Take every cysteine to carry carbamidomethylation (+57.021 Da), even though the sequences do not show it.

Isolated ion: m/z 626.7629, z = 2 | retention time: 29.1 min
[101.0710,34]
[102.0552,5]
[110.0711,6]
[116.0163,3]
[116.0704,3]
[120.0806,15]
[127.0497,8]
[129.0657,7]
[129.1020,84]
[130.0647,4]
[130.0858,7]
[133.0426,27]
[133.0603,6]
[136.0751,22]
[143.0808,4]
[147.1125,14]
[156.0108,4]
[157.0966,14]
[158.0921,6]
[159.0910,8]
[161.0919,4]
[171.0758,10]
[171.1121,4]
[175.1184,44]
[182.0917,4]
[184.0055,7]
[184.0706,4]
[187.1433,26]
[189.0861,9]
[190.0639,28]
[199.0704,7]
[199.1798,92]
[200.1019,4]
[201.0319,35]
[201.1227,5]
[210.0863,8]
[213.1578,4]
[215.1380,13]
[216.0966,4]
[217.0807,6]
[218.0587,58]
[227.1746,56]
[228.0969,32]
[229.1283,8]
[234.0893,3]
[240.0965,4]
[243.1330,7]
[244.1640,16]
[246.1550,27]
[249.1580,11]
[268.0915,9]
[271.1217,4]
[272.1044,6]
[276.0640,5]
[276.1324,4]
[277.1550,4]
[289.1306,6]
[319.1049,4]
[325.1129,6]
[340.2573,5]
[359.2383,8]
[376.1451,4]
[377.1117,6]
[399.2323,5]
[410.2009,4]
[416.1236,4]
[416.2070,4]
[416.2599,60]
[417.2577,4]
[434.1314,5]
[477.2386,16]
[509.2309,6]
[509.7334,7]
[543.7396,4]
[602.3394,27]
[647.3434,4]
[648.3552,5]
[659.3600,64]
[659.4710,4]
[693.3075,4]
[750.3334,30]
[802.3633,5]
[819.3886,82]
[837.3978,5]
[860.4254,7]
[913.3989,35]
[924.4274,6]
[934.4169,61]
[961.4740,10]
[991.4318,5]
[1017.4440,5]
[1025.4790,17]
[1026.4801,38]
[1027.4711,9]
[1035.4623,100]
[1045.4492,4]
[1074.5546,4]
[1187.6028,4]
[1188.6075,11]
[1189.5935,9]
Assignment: GCTDCGWGLAR
Confidence in the match: 0.99
Monoisotopic mass: 1251.5125 Da; Source protein: Ceramide synthase 1 (CERS1, P27544); Protein positions: 36-46; Species: Homo sapiens; Precursor neutral mass: 1251.511 Da
Matched peaks:
mz,ion
133.0426,immonium C(cam)
158.0921,y1-NH3+
159.0910,immonium W
171.1121,internal GL
175.1184,y1+
189.0861,internal TD-CO
190.0639,a2+
199.0704,internal TD-H2O
217.0807,internal TD
218.0587,b2+
229.1283,y2-NH3+
246.1550,y2+
276.0640,internal DC
319.1049,b3+
359.2383,y3+
377.1117,internal CTD
399.2323,y4-NH3+
410.2009,y7++
416.1236,b4-H2O+
416.2599,y4+
434.1314,b4+
509.2309,y9-H2O++
509.7334,y9-H2O++ 13C
602.3394,y5+
659.3600,y6+
802.3633,y7-NH3+
819.3886,y7+
934.4169,y8+
1017.4440,y9-H2O+
1035.4623,y9+

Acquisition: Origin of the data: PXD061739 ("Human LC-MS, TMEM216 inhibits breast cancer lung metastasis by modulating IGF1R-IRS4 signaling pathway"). Taxon: Homo sapiens. The study examines how TMEM216 restrains breast cancer lung metastasis through IGF1R-IRS4 signaling. To find TMEM216-associated proteins, Flag-tagged TMEM216 was expressed in 293FT cells, affinity-purified, and the eluate was resolved by SDS-PAGE and analyzed by mass spectrometry. Only a single run is deposited. Proteins were digested with trypsin. Acquisition: HCD on Q Exactive.